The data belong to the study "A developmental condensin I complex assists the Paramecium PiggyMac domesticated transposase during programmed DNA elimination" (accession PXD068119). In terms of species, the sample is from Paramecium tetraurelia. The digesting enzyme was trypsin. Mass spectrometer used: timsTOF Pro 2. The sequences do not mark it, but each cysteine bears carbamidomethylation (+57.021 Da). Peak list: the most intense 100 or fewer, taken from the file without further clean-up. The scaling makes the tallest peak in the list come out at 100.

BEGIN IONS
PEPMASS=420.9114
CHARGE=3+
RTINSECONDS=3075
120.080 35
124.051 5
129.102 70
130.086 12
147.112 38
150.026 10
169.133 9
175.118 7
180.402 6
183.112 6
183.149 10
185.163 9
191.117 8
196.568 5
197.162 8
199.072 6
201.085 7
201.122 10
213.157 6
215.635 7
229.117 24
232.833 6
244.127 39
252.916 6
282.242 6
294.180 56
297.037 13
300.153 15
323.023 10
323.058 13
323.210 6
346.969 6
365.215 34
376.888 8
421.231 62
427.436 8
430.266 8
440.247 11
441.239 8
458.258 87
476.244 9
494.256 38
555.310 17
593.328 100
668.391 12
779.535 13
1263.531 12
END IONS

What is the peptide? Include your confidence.
KDTIPIVEAFK (prob. 0.99)

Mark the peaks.
F immonium = 120.080 | y1-H2O = 129.102 | y1-NH3 = 130.086 | y1 = 147.112 | y3++ = 183.112 | int IV-CO = 185.163 | int EA = 201.085 | int VE-CO = 201.122 | int IV = 213.157 | int VE = 229.117 | b2 = 244.127 | y2 = 294.180 | int VEA = 300.153 | y3 = 365.215 | a4 = 430.266 | b4-H2O = 440.247 | b4 = 458.258 | y4-H2O = 476.244 | y4 = 494.256 | b5 = 555.310 | y5 = 593.328 | b6 = 668.391

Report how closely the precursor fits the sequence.
Using the theoretical m/z of 420.9115, one obtains an error of -0.1 ppm.

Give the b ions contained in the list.
b2, b4, b5 and b6.

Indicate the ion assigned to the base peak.
It is y5 at m/z 593.328: the last 5 residues (VEAFK), charge 1+.

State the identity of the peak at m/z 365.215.
m/z 365.215 is identified as y3, representing the last 3 residues (AFK), charge 1+.